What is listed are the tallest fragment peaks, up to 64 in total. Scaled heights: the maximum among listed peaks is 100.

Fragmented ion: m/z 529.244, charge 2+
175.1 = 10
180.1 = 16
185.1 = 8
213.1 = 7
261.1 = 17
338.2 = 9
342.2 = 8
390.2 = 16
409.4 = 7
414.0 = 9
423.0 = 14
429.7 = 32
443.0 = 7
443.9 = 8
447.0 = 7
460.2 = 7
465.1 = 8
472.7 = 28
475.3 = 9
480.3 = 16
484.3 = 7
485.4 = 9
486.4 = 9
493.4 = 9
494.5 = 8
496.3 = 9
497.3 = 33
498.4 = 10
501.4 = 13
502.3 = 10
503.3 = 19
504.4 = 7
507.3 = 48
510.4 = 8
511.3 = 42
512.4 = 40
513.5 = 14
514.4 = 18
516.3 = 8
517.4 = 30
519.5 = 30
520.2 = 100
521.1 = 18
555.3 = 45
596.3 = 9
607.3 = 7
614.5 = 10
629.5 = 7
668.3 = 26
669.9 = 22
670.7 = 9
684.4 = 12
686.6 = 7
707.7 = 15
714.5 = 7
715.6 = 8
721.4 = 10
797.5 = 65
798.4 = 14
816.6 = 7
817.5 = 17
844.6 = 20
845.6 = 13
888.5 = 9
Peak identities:
mz,ion
175.1,y1 +R
338.2,y2 +Y
555.3,y4 +GC[Carbamidomethyl]
668.3,y5 +I
797.5,y6 +E
261.1,b2 +LM[Oxidation]
390.2,b3 +E
503.3,b4 +I
480.3,y3-H2O
485.4,b4-H2O
520.2,p-H2O^2+
504.4,b4 M+1
798.4,y6 M+1
Leading candidate: LM[Oxidation]EIGC[Carbamidomethyl]YR (prob. 0.99)
Mods: oxidation on M2 and carbamidomethylation on C6 | Molecular formula: C44H72N12O14S2 | Monoisotopic mass: 1056.4732 Da | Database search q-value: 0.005

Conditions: enzyme=trypsin. The fragment scans are low resolution (about ±0.5 m/z).